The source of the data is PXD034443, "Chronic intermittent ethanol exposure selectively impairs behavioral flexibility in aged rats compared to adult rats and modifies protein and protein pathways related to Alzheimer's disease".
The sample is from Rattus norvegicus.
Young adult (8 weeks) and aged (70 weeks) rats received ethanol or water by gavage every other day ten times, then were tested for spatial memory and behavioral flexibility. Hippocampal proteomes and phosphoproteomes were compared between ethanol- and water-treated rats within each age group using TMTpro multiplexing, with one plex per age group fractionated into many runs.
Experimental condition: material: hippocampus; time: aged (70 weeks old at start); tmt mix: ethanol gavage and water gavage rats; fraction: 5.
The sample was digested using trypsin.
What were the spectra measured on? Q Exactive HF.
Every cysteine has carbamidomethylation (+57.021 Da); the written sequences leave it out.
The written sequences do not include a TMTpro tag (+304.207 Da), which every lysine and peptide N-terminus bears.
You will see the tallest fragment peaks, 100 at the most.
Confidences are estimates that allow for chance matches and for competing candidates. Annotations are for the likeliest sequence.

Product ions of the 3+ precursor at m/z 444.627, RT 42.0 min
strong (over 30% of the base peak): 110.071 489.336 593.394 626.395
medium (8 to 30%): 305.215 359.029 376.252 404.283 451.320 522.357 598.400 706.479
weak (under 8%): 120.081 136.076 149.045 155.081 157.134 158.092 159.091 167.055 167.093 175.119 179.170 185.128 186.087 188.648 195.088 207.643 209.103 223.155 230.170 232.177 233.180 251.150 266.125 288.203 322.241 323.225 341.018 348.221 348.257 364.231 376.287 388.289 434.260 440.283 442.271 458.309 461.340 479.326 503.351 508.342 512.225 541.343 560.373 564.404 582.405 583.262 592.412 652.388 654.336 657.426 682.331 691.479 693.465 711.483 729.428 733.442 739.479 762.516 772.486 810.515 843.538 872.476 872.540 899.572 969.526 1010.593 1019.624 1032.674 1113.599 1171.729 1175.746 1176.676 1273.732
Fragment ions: 110.071 -> immonium H, 489.336 -> b2+, 522.357 -> y2+, 451.320 -> y1+, 305.215 -> tag ion, 461.340 -> a2+, 810.515 -> b5+, 157.134 -> int. AL-CO, 843.538 -> y5+, 223.155 -> int. LH-CO, 251.150 -> int. LH, 185.128 -> int. AL, 560.373 -> b3+, 209.103 -> int. HA
Suggested sequence: IAALHAK, 80%